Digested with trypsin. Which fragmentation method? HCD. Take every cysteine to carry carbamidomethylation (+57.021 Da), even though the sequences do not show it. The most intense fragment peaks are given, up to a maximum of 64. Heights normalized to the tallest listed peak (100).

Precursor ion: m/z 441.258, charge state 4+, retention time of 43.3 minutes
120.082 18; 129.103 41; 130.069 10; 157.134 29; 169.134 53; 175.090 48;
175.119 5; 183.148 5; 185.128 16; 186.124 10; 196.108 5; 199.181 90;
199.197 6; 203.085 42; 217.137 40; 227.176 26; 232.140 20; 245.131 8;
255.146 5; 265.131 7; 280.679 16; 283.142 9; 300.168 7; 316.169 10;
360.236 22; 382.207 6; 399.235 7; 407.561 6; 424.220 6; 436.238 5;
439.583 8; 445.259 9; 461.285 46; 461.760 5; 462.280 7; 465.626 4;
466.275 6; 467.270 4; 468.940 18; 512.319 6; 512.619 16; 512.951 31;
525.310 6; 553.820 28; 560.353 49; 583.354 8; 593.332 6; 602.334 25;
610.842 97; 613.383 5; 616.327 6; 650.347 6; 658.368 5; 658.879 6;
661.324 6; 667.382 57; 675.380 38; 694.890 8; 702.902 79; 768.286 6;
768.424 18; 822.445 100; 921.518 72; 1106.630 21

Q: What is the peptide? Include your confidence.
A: ILMAINGKVFDVTKGR (0.99)

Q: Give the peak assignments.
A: 175.119 = y1 | 232.140 = y2 | 360.236 = y3 | 461.285 = y4 | 560.353 = y5 | 280.679 = y5++ | 675.380 = y6 | 822.445 = y7 | 921.518 = y8 | 525.310 = y9++ | 1106.630 = y10 | 553.820 = y10++ | 610.842 = y11++ | 407.561 = y11+++ | 667.382 = y12++ | 445.259 = y12+++ | 702.902 = y13++ | 468.940 = y13+++ | 768.424 = y14++ | 512.619 = y14+++ | 227.176 = b2 | 602.334 = y11-NH3++ | 199.181 = a2 | 157.134 = int. AI-CO | 175.090 = int. MA-CO | 185.128 = int. AI | 186.124 = int. GK | 203.085 = int. MA | 217.137 = int. LM-CO | 245.131 = int. LM | 300.168 = int. NGK | 316.169 = int. LMA | 399.235 = int. NGKV | 120.082 = immonium F

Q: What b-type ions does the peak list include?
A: b2.

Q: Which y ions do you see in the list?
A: y1, y2, y3, y4, y5, y6, y7, y8, y9, y10, y11, y12, y13 and y14.

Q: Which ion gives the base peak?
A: Ion: y7. m/z: 822.445. Corresponds to the last 7 residues (FDVTKGR), charge 1+.

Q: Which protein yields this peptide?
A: Membrane-associated progesterone receptor component 1 (PGRMC1, O00264), residues 89 to 104.